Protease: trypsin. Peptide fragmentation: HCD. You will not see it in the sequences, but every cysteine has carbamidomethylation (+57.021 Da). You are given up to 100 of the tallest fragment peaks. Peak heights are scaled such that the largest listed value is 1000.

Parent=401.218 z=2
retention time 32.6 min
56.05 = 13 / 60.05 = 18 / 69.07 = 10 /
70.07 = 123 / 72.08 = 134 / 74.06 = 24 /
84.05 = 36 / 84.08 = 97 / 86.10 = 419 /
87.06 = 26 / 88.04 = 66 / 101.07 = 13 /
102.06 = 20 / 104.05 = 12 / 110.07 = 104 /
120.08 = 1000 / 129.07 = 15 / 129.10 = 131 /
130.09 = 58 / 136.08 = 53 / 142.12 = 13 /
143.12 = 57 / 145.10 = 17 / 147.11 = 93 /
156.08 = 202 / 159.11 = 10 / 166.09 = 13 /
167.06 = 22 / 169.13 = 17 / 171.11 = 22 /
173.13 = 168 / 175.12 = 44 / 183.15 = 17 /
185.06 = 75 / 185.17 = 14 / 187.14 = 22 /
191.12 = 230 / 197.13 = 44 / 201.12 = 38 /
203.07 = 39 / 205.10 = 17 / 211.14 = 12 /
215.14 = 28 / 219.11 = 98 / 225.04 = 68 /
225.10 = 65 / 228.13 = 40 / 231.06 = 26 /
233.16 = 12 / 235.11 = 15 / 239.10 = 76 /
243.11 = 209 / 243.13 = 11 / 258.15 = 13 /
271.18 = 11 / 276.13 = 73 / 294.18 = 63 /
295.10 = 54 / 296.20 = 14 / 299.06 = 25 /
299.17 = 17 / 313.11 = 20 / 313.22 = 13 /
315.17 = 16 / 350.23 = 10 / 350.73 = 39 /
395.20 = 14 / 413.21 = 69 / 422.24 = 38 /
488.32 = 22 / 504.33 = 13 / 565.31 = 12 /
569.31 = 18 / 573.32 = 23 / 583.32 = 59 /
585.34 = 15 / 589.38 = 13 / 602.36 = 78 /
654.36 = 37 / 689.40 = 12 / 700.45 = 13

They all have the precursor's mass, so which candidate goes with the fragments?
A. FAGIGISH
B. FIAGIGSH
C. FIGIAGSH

Option A. b and y ions matched: 7 for A, 4 for B and 3 for C.

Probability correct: 99%
Fragment assignments:
- y1, 156.08
- y2, 243.11
- y4, 413.21
- y6, 583.32
- y7, 654.36
- b2, 219.11
- b3, 276.13
- y2-H2O, 225.10
- y4-H2O, 395.20
- y6-H2O, 565.31
- a2, 191.12
- internal-AG-CO, 101.07
- internal-AG, 129.07
- internal-GI-CO, 143.12
- internal-GI, 171.11
- internal-IS-CO, 173.13
- internal-IS, 201.12
- internal-GIG, 228.13
- internal-GIS, 258.15
- internal-AGIG, 299.17
- immonium S, 60.05
- immonium L/I, 86.10
- immonium H, 110.07
- immonium F, 120.08